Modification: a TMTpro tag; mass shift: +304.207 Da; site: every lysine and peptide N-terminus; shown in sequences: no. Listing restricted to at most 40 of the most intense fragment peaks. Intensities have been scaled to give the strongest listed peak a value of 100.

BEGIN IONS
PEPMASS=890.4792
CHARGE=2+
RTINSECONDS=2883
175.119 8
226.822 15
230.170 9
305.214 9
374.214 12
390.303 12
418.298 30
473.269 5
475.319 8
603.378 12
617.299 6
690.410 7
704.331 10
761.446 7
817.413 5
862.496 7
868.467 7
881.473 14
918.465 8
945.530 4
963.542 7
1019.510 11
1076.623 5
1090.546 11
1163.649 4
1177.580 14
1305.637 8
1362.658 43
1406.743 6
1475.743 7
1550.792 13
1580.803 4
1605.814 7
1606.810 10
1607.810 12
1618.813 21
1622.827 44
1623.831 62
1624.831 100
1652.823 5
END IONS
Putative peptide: LGQSATTLSGGEAQR
Match probability: 0.99
PTMs: only the fixed ones
Molecular formula: C67[13C]7H127N21[15N]2O27
Calculated monoisotopic mass: 1778.9447 Da
Precursor error: -0.5 ppm
Explained intensity: 45%
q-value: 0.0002
Precursor neutral mass: 1778.944 Da
Peak annotations: 1362.658: y14; 418.298: b1; 1177.580: y12; 881.473: p-H2O 2+; 390.303: a1; 603.378: b3; 374.214: y3; 1019.510: y10; 1090.546: y11; 704.331: y7; 305.214: cleaved tag; 175.119: y1; 475.319: b2; 1305.637: y13; 918.465: y9; 690.410: b4; 761.446: b5; 862.496: b6; 963.542: b7; 1406.743: b12; 617.299: y6; 817.413: y8; 1076.623: b8; 945.530: b7-H2O; 1163.649: b9

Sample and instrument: The proteins had been digested by trypsin. Acquired on Orbitrap Fusion Lumos.